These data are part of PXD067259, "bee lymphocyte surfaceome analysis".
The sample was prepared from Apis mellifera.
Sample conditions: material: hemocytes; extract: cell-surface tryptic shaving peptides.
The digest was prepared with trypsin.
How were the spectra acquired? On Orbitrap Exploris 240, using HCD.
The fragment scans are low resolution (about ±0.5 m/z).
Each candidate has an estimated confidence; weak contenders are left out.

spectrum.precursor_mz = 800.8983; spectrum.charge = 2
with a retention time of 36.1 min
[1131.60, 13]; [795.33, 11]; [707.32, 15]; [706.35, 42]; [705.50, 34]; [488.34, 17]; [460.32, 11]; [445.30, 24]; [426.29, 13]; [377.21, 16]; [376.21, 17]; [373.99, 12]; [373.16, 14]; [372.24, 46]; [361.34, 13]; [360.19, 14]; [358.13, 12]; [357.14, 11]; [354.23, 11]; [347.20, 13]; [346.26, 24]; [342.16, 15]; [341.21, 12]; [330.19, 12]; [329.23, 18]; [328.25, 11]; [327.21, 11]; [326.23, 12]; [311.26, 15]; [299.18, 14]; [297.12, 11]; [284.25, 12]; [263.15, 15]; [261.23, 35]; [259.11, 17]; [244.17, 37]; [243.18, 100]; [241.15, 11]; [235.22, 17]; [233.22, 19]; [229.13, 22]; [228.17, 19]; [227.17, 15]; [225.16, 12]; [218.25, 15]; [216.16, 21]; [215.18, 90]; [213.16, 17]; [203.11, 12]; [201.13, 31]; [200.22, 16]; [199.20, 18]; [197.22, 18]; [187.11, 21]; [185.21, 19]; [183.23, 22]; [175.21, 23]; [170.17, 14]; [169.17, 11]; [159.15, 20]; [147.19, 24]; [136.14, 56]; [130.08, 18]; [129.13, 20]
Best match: LEEVYFDPYVQAK, firm, 99%
PTMs: none
Share of listed intensity explained: 40%
Protein match: 39S ribosomal protein L33, mitochondrial isoform X2 (726779, A0A7M7H332)
Position in protein: 40-52
Taxon: Apis mellifera
Neutral mass: 1599.782 Da
Stretches of unproven order: L1-E2, V4-D7, P8-Y9
Annotated peaks: y1-H2O (129.13), immonium Y (136.14), y1 (147.19), y2-NH3 (201.13), a2 (215.18), y2 (218.25), b2-H2O (225.16), b2 (243.18), y3-H2O (328.25), y3-NH3 (329.23), y3 (346.26), b3-H2O (354.23), b3 (372.24), b3 13C (373.16), y4 (445.30), y6 (705.50)